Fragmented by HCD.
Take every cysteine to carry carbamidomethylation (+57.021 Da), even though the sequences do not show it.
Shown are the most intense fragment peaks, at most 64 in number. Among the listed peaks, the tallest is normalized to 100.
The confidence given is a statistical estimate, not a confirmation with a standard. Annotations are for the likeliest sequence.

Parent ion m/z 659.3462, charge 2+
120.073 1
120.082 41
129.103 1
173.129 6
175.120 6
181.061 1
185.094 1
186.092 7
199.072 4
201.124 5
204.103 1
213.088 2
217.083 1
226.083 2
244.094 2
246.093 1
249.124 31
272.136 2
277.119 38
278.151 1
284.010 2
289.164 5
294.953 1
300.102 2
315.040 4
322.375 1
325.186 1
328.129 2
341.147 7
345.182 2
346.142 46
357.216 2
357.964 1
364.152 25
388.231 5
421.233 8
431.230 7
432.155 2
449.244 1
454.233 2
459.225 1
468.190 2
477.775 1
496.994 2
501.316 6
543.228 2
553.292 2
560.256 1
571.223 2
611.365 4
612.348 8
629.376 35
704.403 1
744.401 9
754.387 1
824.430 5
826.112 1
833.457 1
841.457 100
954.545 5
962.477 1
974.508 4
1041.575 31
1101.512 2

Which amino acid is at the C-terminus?
The residue is arginine (R).

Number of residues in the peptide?
Residues: 11.

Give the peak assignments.
120.08 [imm. F], 173.13 [int(SL-28)], 175.12 [y1], 185.09 [int(PD-28)], 199.07 [int(ES-18)], 201.12 [int(SL)], 213.09 [int(PD)], 217.08 [int(ES)], 244.09 [int(DQ)], 249.12 [a2], 272.14 [y2-17], 277.12 [b2], 289.16 [y2], 341.15 [int(PDQ)], 346.14 [b3-18], 364.15 [b3], 388.23 [y3], 421.23 [y7^2], 454.23 [int(LPDQ)], 459.23 [b4-18], 477.78 [y8^2], 501.32 [y4], 612.35 [y5-17], 629.38 [y5], 744.40 [y6], 824.43 [y7-17], 841.46 [y7], 954.55 [y8], 1041.58 [y9]

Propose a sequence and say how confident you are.
FESLPDQLVNR
Probability: 0.99

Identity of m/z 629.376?
The peak at m/z 629.376 is the ion y5, which here means the last 5 residues (QLVNR), charge 1+.

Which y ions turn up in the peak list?
y1, y2, y3, y4, y5, y6, y7, y8 and y9.

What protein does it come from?
Septin-10 (SEPTIN10, Q9P0V9), residues 49 to 59.